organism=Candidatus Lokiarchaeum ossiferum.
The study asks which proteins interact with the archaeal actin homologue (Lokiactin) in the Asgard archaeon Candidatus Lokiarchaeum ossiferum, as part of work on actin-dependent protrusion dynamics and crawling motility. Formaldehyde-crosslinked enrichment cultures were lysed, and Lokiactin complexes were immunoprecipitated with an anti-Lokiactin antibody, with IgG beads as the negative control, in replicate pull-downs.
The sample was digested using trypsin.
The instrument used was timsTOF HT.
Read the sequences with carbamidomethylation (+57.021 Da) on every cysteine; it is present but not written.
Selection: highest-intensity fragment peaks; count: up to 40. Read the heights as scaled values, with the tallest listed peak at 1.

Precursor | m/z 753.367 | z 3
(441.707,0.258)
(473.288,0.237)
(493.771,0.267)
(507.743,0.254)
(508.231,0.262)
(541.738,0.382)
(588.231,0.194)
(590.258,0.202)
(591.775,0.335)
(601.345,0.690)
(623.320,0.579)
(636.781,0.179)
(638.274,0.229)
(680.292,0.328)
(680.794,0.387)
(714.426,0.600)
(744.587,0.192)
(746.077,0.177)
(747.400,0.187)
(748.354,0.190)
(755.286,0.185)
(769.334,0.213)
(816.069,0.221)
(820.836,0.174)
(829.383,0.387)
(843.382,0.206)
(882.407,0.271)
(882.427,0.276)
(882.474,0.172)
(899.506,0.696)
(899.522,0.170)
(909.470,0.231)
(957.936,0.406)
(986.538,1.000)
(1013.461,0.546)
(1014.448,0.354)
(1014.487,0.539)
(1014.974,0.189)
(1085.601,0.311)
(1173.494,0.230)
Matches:
* HLNSMADLMCVSGQIQQIGR	90%
Modifications: only the fixed ones
Elemental formula: C92H156N30O30S3
Intensity explained: 57%
Organism: Candidatus Lokiarchaeum
Measured neutral mass: 2257.079 Da
Residues the ladder does not order: H1-D7, G13-Q14, Q17-R20
Identified fragments: 986.538: y9+, 899.506: y8+, 601.345: y5+, 714.426: y6+, 623.320: y11++, 1013.461: b9+, 680.794: b12++ isotope, 829.383: b15++, 680.292: b12++, 1085.601: y10+, 882.407: b8+, 493.771: y9++, 441.707: b8++, 473.288: y4+, 1173.494: b10+, 769.334: b7+, 636.781: b11++, 882.474: y8-NH3+